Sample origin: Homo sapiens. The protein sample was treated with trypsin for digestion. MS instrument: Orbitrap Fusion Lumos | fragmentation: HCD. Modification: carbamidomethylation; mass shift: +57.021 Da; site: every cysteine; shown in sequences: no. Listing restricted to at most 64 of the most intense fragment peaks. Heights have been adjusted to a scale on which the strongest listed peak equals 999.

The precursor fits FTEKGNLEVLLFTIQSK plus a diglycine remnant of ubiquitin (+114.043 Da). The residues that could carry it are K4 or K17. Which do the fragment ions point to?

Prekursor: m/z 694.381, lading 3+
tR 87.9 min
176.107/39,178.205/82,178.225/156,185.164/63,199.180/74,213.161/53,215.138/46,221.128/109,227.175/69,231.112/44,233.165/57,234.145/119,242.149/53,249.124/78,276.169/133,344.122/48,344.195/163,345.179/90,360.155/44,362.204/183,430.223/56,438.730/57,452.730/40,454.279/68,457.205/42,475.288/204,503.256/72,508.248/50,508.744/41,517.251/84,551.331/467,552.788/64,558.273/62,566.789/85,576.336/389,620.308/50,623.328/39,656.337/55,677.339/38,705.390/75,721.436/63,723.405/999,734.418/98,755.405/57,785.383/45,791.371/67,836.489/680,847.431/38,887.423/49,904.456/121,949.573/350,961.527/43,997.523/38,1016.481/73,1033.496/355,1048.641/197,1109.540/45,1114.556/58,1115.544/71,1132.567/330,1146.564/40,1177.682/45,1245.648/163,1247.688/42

Modification site K4, peptide FTEK[GG]GNLEVLLFTIQSK. Supporting ion data: y5 at 576.336, y6 at 723.405 and y7 at 836.489. Fit: K4, not K17.

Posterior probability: 99%
Ions assigned:
234.145,y2
362.204,y3
475.288,y4
576.336,y5
723.405,y6
836.489,y7
949.573,y8
1048.641,y9
1177.682,y10
249.124,b2
620.308,b4
791.371,b6
904.456,b7
452.730,b7^2
1033.496,b8
517.251,b8^2
1132.567,b9
566.789,b9^2
1245.648,b10
623.328,b10^2
344.195,y3-18
345.179,y3-17
705.390,y6-18
231.112,b2-18
360.155,b3-18
887.423,b7-17
508.248,b8-18^2
508.744,b8-17^2
1114.556,b9-18
1115.544,b9-17
558.273,b9-17^2
221.128,a2
185.164,int VL-28
199.180,int LL-28
213.161,int VL
215.138,int TI
227.175,int LL
242.149,int IQ